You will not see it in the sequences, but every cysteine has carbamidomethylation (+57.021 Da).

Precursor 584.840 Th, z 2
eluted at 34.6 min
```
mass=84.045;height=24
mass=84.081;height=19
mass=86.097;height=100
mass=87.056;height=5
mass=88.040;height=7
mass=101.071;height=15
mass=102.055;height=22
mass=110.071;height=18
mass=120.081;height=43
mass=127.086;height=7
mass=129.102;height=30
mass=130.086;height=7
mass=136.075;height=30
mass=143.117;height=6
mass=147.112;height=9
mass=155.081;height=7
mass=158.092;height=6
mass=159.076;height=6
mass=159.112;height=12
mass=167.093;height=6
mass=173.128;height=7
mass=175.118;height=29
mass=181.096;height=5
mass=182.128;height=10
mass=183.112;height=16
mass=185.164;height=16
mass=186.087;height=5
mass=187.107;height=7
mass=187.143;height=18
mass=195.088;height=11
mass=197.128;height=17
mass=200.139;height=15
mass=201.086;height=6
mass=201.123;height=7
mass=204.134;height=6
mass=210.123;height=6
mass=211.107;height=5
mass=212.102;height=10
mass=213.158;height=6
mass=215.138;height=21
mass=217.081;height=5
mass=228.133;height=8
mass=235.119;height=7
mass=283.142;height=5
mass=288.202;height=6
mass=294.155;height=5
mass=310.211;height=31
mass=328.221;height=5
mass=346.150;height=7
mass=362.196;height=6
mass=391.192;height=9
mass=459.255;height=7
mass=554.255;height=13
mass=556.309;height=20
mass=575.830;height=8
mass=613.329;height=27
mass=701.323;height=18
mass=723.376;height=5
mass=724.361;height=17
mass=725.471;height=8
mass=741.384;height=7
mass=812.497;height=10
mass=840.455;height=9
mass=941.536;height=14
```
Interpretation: QVESGGPIIIR
Probability: 0.99
Next best: -
Modified residues: none
Molecular formula: C51H89N15O16
Calculated mass: 1167.6612 Da
Intensity explained: 33%
Protein match: histone acetyltransferase (PTTT1_LOCUS10615, A0A8J9X2G5)
Species: Phaeodactylum tricornutum
Neutral mass: 1167.665 Da
Fragment annotation:
86.097	imm. L/I
175.118	y1
84.045	imm. E-H2O
102.055	imm. E
101.071	a1
200.139	a2
941.536	y9
212.102	internal GGP
812.497	y8
228.133	b2
725.471	y7
575.830	parent-H2O(2+)
210.123	b2-H2O
288.202	y2
158.092	y1-NH3
211.107	b2-NH3

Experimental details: The sample under study is from Phaeodactylum tricornutum. Recorded for this sample: material: cells. The protein sample was treated with trypsin for digestion. Spectra were acquired on Q Exactive Plus.